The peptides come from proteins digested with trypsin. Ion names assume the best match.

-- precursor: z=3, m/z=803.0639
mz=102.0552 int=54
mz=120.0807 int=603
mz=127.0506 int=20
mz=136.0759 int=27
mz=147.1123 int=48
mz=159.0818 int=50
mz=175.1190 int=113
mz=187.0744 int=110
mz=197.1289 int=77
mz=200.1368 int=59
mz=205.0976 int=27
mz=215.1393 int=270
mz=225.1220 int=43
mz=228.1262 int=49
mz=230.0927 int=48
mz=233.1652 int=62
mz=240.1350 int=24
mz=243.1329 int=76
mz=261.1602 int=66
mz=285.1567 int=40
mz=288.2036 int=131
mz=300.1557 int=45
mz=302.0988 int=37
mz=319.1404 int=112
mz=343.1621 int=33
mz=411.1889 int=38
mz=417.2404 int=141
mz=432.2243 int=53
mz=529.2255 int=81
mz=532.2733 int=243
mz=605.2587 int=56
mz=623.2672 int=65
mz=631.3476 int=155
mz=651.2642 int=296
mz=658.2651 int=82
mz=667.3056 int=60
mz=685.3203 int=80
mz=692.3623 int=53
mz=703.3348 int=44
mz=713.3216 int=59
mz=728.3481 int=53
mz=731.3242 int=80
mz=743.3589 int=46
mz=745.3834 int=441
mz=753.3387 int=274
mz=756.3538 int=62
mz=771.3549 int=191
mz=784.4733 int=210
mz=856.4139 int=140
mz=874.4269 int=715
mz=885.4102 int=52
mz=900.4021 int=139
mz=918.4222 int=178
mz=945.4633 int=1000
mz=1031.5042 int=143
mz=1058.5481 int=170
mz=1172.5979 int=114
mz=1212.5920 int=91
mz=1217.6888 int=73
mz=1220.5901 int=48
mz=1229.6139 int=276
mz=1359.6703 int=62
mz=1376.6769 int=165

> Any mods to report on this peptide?
No, none.

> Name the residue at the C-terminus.
R, that is, arginine.

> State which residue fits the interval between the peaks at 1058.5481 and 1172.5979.
The step is 114.0498; asparagine (N) has residue mass 114.0429 and matches it.

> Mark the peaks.
| m/z | ion |
|---|---|
| 945.4633 | y8 |
| 874.4269 | y7 |
| 120.0807 | Imm-F |
| 745.3834 | y6 |
| 1229.6139 | y11 |
| 753.3387 | b7-H2O |
| 215.1393 | a2 |
| 532.2733 | y4 |
| 771.3549 | b7 |
| 918.4222 | b8 |
| 1058.5481 | y9 |
| 1376.6769 | y12 |
| 631.3476 | y5 |
| 1031.5042 | b9 |
| 856.4139 | y7-H2O |
| 900.4021 | b8-H2O |
| 288.2036 | y2 |
| 1172.5979 | y10 |
| 175.1190 | y1 |
| 319.1404 | int(FGN) |
| 1212.5920 | y11-NH3 |
| 658.2651 | b6 |
| 243.1329 | b2 |
| 261.1602 | int(IF) |
| 233.1652 | int(IF-CO) |
| 102.0552 | a1 |
| 432.2243 | int(LFGN) |
| 743.3589 | a7 |
| 300.1557 | b3 |
| 225.1220 | b2-H2O |
| 285.1567 | int(GNL) |
| 411.1889 | b4-H2O |
| 302.0988 | int(GED) |
| 343.1621 | int(DNI) |
| 205.0976 | int(FG) |

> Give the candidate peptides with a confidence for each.
EIGEDNIFLFGNLAENVDELR (0.99)

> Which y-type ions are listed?
y1, y2, y4, y5, y6, y7, y8, y9, y10, y11 and y12.

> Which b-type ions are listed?
b2, b3, b6, b7, b8 and b9.